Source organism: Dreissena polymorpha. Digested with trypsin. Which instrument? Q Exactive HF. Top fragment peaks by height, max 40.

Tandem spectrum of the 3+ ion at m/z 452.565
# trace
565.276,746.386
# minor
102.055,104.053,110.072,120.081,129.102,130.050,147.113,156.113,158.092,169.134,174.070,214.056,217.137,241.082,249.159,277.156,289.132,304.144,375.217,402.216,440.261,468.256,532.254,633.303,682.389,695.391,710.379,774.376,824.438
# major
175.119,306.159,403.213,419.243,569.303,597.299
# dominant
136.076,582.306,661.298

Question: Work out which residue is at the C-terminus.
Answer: Arginine, symbol R.

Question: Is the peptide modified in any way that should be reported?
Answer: Yes, this peptide carries oxidation on M2.

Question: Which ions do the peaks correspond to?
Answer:
- 175.119: y1
- 306.159: y2
- 419.243: y3
- 582.306: y4
- 695.391: y5
- 824.438: y6
- 304.144: b2
- 403.213: b3
- 532.254: b4
- 661.298: b5
- 774.376: b6
- 158.092: y1-17
- 289.132: y2-17
- 402.216: y3-17
- 565.276: y4-17
- 468.256: b4-64
- 597.299: b5-64
- 710.379: b6-64
- 375.217: a3
- 633.303: a5
- 746.386: a6
- 249.159: int. IY-28
- 277.156: int. IY
- 102.055: immonium E
- 104.053: immonium M
- 136.076: immonium Y

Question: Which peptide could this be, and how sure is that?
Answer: RM[Oxidation]VEEIYLMR [very strong]